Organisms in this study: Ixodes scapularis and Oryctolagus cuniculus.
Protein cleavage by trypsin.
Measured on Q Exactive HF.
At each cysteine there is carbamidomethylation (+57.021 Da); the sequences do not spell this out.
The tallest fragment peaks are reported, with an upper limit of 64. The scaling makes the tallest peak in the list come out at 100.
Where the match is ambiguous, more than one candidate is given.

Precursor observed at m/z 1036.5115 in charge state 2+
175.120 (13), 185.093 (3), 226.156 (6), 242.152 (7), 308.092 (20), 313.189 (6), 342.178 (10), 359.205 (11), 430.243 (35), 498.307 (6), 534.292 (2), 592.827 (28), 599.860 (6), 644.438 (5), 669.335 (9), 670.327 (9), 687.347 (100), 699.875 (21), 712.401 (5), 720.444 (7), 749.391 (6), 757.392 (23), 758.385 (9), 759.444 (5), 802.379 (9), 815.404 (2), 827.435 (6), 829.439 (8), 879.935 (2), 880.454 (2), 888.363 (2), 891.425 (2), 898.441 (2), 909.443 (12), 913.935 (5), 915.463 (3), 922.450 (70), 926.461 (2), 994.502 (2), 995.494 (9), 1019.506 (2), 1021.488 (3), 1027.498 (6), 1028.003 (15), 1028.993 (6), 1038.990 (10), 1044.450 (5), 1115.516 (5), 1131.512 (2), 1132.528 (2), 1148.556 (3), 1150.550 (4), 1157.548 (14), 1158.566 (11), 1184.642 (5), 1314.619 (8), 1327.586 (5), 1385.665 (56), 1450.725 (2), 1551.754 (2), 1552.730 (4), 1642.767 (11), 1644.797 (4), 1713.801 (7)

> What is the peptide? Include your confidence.
IDSQDDVDRIIDQEAPSR (fairly high, 90%)

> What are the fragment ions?
  175.120 y1
  185.093 int(PS)
  342.178 y3-NH3
  359.205 y3
  430.243 y4
  498.307 int(DRII)
  592.827 y10++
  669.335 y6-H2O
  670.327 y6-NH3
  687.347 y6
  699.875 y12++
  757.392 y13++
  802.379 y7
  888.363 b8
  898.441 y8-NH3
  913.935 y16-NH3++
  915.463 y8
  922.450 y16++
  1027.498 precursor-H2O++
  1028.003 precursor-NH3++
  1157.548 b10
  1184.642 y10
  1385.665 b12
  1642.767 b14
  1713.801 b15